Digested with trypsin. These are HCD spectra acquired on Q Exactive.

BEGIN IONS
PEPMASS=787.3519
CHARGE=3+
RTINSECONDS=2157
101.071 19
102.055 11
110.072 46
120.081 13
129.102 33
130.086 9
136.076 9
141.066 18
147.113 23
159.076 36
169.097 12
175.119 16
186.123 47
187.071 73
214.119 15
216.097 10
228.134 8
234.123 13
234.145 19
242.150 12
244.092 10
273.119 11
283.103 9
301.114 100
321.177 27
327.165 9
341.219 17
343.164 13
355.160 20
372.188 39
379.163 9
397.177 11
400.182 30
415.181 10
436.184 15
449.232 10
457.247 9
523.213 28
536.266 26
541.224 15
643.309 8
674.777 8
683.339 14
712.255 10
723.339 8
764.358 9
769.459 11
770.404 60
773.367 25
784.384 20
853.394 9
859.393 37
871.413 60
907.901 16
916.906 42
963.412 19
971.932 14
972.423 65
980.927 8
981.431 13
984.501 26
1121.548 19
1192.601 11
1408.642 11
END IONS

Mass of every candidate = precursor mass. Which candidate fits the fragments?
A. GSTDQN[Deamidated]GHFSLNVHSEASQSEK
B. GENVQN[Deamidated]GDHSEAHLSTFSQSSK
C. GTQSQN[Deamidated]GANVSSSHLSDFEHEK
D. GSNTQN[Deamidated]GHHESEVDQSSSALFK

Option B: GENVQN[Deamidated]GDHSEAHLSTFSQSSK. A count of matched b and y ions gives 1 for A, 18 for B, 2 for C and 1 for D.

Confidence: 99%
Identified fragments:
immonium Q	101.071
immonium E	102.055
immonium H	110.072
immonium F	120.081
y1-H2O	129.102
y1-NH3	130.086
y1	147.113
a2	159.076
int(NV-CO)	186.123
b2	187.071
int(NV)	214.119
int(SQ)	216.097
int(VQ)	228.134
y2	234.145
int(EN)	244.092
a3	273.119
b3-H2O	283.103
b3	301.114
y3	321.177
int(ENV)	343.164
a4	372.188
b4	400.182
y4	449.232
y5	536.266
y6	683.339
y14-H2O++	764.358
y14++	773.367
y7	784.384
y16++	859.393
y8	871.413
y17-H2O++	907.901
y17++	916.906
y18-H2O++	971.932
y18-NH3++	972.423
y18++	980.927
y18++ isotope	981.431
y9	984.501
y10	1121.548
y11	1192.601